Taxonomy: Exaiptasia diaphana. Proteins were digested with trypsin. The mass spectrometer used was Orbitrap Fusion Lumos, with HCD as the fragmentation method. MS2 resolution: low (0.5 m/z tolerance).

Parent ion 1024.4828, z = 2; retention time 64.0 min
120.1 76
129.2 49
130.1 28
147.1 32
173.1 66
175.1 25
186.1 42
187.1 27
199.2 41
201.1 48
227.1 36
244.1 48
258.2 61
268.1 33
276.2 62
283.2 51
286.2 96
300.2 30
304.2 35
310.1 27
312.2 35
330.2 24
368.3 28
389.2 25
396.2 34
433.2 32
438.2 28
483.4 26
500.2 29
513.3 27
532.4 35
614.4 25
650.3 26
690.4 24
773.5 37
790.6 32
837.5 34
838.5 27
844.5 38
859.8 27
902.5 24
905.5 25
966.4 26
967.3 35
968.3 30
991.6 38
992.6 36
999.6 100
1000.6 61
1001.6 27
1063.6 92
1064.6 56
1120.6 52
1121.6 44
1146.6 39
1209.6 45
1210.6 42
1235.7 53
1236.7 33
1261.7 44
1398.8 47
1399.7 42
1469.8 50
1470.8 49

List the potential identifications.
{"DSTFQAYDEFGRELLEK": "99%"}

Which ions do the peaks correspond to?
120.1 [immonium F]; 129.2 [y1-H2O]; 147.1 [y1]; 175.1 [a2]; 276.2 [y2 or a3]; 286.2 [b3-H2O]; 304.2 [b3]; 389.2 [y3]; 433.2 [b4-H2O]; 614.4 [y5-NH3]; 650.3 [b6]; 844.5 [y7]; 967.3 [y16++]; 991.6 [y8]; 1120.6 [y9]; 1121.6 [y9 isotope]; 1235.7 [y10]; 1236.7 [y10 isotope]; 1261.7 [b11]; 1398.8 [y11]; 1399.7 [y11 isotope]; 1469.8 [y12]; 1470.8 [y12 isotope]

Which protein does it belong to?
Spectrin alpha chain (A0A913XIN2), residues 1339 to 1355.

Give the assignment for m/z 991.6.
The peak at m/z 991.6 is assigned to y8, which represents the last 8 residues (FGRELLEK), charge 1+.

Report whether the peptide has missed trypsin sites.
The missed-cleavage count is 1, with no cut after R12.

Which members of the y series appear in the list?
y1, y3, y7, y8, y9, y10, y11, y12 and y16.